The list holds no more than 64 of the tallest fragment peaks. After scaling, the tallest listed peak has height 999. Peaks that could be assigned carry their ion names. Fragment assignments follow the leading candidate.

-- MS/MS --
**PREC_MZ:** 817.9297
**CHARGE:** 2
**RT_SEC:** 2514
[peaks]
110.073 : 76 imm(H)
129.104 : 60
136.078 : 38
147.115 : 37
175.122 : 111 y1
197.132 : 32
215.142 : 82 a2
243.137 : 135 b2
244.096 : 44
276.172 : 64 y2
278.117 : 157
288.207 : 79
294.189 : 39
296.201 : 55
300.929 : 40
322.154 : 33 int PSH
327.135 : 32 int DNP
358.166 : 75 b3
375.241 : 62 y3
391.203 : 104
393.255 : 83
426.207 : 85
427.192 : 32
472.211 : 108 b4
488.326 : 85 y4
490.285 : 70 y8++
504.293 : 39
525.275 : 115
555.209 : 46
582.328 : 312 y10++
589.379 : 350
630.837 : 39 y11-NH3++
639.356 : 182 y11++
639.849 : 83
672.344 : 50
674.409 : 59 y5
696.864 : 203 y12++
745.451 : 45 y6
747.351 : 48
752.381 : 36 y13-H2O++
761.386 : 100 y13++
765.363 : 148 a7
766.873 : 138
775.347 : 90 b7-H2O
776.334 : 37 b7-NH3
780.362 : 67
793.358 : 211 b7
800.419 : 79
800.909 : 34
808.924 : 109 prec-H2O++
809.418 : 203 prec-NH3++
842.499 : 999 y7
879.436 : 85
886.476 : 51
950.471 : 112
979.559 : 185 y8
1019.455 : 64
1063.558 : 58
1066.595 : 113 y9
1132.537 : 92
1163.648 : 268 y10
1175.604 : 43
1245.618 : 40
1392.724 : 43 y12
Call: IEDNPSHPAWLVTR [confident, 99%]
Formula: C73H111N21O22 | Intensity explained: 64% | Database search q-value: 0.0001 | Residues whose order the peaks leave open: none

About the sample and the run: The sample was digested using trypsin. Fragment spectra were generated by HCD and measured on Q Exactive HF-X.